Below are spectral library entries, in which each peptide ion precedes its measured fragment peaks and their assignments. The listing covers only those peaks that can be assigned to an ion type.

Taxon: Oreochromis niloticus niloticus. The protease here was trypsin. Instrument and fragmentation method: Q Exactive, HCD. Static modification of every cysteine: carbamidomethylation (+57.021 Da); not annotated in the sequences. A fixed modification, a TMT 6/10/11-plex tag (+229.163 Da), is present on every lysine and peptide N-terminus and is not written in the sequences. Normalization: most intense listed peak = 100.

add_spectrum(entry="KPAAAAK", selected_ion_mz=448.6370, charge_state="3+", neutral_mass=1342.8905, ms2=[(230.170,100,"tag ion"),(294.217,23,"b1²⁺"),(376.275,19,"y1"),(378.262,8,"b3²⁺"),(413.781,6,"b4²⁺"),(429.301,3,"y2-H2O"),(518.349,9,"y3"),(559.432,4,"a1"),(587.428,11,"b1"),(589.387,10,"y4"),(660.424,5,"y5"),(757.476,26,"y6")])
Confidence: 99%

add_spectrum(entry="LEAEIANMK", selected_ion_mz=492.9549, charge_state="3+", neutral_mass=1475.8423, ms2=[(102.055,19,"imm(E)"),(104.053,16,"imm(M)"),(157.133,5,"internal-IA-CO"),(185.128,6,"internal-IA"),(186.087,5,"internal-AN"),(230.170,70,"tag ion"),(315.259,9,"a1"),(343.254,15,"b1"),(376.275,76,"y1"),(472.297,30,"b2"),(507.316,25,"y2"),(515.339,5,"a3"),(543.334,37,"b3"),(604.332,13,"y3-NH3"),(621.359,25,"y3"),(644.382,21,"a4"),(672.376,100,"b4"),(675.367,11,"y4-NH3"),(692.396,10,"y4"),(757.465,5,"a5"),(785.460,15,"b5"),(856.499,7,"b6")])
Confidence: 99%

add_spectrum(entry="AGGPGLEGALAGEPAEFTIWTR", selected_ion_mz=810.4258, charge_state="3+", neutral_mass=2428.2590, ms2=[(102.055,29,"imm(E)"),(120.081,69,"imm(F)"),(158.092,9,"y1-NH3"),(159.091,19,"imm(W)"),(175.119,43,"y1"),(230.170,100,"tag ion"),(242.150,8,"internal-GAL"),(273.212,9,"a1"),(276.167,8,"y2"),(298.139,14,"internal-EPA"),(415.250,13,"b3"),(462.244,11,"y3"),(569.324,58,"b5"),(682.407,33,"b6"),(823.446,12,"y6"),(868.470,24,"b8"),(911.514,9,"a9"),(939.508,49,"b9"),(952.487,8,"y7"),(1023.525,9,"y8"),(1120.577,56,"y9"),(1306.642,23,"y11"),(1377.678,11,"y12")])
Confidence: 99%

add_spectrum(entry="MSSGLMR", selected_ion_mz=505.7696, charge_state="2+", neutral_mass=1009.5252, ms2=[(104.053,38,"imm(M)"),(112.087,16,"imm(R-NH3)"),(157.108,4,"y1-H2O"),(158.092,30,"y1-NH3"),(175.119,100,"y1"),(214.082,4,"internal-SSG-H2O"),(230.170,98,"tag ion"),(232.092,4,"internal-SSG"),(289.133,21,"y2-NH3"),(306.159,3,"y2"),(333.215,10,"a1"),(361.210,12,"b1"),(448.246,4,"b2"),(476.265,4,"y4"),(496.762,4,"parent-H2O²⁺"),(517.264,3,"b3-H2O"),(535.275,7,"b3"),(563.297,5,"y5"),(574.285,3,"b4-H2O"),(592.296,49,"b4"),(650.330,17,"y6"),(677.385,24,"a5"),(705.380,37,"b5")])
Confidence: 99%

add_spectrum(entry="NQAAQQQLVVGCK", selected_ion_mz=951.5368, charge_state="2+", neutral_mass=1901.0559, ms2=[(200.103,3,"internal-QA"),(230.171,100,"tag ion"),(257.125,7,"internal-QQ"),(316.219,11,"a1"),(344.214,44,"b1"),(376.277,31,"y1"),(444.278,14,"a2"),(472.273,47,"b2"),(515.316,9,"a3"),(536.308,14,"y2"),(543.310,46,"b3"),(586.354,7,"a4"),(593.329,84,"y3"),(614.349,37,"b4"),(692.398,60,"y4"),(714.412,3,"a5"),(742.406,38,"b5"),(791.467,30,"y5"),(842.469,6,"a6"),(870.464,26,"b6"),(904.552,21,"y6"),(942.526,8,"parent-H2O²⁺"),(943.024,32,"parent-NH3²⁺"),(970.525,7,"a7"),(998.522,30,"b7"),(1032.606,14,"y7"),(1094.584,7,"b8-NH3"),(1111.609,26,"b8"),(1143.646,3,"y8-NH3"),(1160.664,18,"y8"),(1193.648,3,"b9-NH3"),(1210.677,29,"b9"),(1271.698,6,"y9-NH3"),(1272.708,6,"y9-NH3+i"),(1288.727,9,"y9"),(1292.716,3,"b10-NH3"),(1309.750,15,"b10"),(1359.760,11,"y10"),(1430.795,3,"y11")])
Confidence: 99%

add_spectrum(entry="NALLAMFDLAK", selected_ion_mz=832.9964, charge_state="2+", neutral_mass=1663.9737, ms2=[(104.053,8,"imm(M)"),(120.081,64,"imm(F)"),(230.170,100,"tag ion"),(344.213,22,"b1"),(376.275,65,"y1"),(387.256,10,"a2"),(415.250,24,"b2"),(447.313,11,"y2"),(500.340,5,"a3"),(528.334,29,"b3"),(560.397,19,"y3"),(641.419,19,"b4"),(675.421,5,"y4"),(712.454,16,"b5"),(822.490,8,"y5"),(953.529,7,"y6"),(1024.565,6,"y7"),(1105.586,6,"b8"),(1137.646,5,"y8")])
Confidence: 99%